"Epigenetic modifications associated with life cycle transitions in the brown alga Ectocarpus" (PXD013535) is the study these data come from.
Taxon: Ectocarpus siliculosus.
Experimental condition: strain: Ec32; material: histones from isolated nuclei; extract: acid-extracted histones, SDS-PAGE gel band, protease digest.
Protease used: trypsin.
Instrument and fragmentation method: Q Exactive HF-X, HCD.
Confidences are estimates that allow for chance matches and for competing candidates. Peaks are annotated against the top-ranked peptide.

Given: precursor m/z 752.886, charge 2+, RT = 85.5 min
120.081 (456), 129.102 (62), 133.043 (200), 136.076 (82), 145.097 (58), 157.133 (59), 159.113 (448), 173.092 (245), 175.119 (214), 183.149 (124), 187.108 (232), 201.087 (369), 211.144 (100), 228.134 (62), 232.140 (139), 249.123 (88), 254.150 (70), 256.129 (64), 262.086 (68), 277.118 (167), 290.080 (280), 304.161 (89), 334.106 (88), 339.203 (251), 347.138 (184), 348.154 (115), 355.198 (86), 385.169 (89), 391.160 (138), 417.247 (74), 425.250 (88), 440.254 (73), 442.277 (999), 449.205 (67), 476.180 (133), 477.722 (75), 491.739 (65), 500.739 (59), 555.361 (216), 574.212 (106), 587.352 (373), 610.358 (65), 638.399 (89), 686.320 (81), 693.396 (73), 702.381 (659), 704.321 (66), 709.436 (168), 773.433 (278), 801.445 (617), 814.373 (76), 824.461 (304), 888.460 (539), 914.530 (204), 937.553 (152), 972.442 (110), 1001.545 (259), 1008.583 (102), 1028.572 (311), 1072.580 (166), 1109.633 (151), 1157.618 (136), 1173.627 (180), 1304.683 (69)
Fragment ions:
- 175.119: y1
- 304.161: y2
- 417.247: y3
- 587.352: y5
- 702.381: y6
- 801.445: y7
- 914.530: y8
- 1028.572: y9
- 1157.618: y10
- 1304.683: y11
- 201.087: b2
- 348.154: b3
- 704.321: b6
- 574.212: b5-NH3
- 686.320: b6-H2O
- 173.092: a2
- 391.160: FEN internal
- 120.081: imm(F)
Peptide: AEFENLVDGLIER (near certain)
Mods: none
Monoisotopic mass: 1503.7569 Da
Backbone bonds with an ion: 10 of 12
Taxon: Ectocarpus siliculosus
Residues the ladder does not order: A1-E2, G9-L10
Further peaks fit a co-eluting peptide: SVC[Carbamidomethyl]EPLQTGITAIDAM[Oxidation]IPIGR, charge 3, m/z 753.39; its peaks: b2 187.108, y2 232.140, b3 347.138, y4 442.277, b4 476.180, y5 555.361, y7 773.433, b7 814.373, y8 888.460, b9 972.442, y9 1001.545, y10 1072.580, y11 1173.627